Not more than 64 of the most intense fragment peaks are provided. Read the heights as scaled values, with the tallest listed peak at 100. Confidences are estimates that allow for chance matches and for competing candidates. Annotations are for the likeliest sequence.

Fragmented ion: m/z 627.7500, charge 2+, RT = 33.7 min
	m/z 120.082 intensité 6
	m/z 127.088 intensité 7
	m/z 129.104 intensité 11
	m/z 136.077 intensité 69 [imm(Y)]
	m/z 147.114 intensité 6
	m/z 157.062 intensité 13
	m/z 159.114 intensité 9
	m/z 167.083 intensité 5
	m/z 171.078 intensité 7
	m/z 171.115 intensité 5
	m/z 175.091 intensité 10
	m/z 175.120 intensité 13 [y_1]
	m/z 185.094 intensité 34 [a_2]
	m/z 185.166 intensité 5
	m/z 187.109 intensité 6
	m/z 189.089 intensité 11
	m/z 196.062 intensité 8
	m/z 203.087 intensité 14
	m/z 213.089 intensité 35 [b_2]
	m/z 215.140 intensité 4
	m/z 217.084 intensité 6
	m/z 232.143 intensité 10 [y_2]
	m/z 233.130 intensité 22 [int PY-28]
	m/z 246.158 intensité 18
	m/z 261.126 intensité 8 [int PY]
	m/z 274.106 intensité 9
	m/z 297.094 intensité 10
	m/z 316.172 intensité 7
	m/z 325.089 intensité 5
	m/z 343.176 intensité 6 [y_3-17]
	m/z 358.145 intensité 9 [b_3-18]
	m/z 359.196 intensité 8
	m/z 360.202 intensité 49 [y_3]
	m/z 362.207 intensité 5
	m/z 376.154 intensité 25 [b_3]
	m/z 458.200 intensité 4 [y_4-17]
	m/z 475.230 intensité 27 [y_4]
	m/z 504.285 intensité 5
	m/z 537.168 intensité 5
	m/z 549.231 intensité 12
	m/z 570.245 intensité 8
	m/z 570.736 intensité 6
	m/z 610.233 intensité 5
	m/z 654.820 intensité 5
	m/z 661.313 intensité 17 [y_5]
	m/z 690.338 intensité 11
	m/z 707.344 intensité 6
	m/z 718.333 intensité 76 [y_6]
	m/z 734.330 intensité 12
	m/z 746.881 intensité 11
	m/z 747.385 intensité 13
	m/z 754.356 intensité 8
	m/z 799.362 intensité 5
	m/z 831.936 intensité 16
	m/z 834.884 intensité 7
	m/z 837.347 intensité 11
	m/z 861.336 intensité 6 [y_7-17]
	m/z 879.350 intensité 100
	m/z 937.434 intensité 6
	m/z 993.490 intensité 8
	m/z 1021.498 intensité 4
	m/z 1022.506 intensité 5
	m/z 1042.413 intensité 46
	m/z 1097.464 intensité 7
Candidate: DPYC[Carbamidomethyl]GWDQGR picked at isotope +1
Reliability: good
Modified residues: carbamidomethylation on C4
Source protein: Semaphorin-7A (SEMA7A, O75326)
Organism: Homo sapiens

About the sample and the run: Sample species: Homo sapiens. Peptides were produced with trypsin as the protease. How were the ions fragmented? By HCD.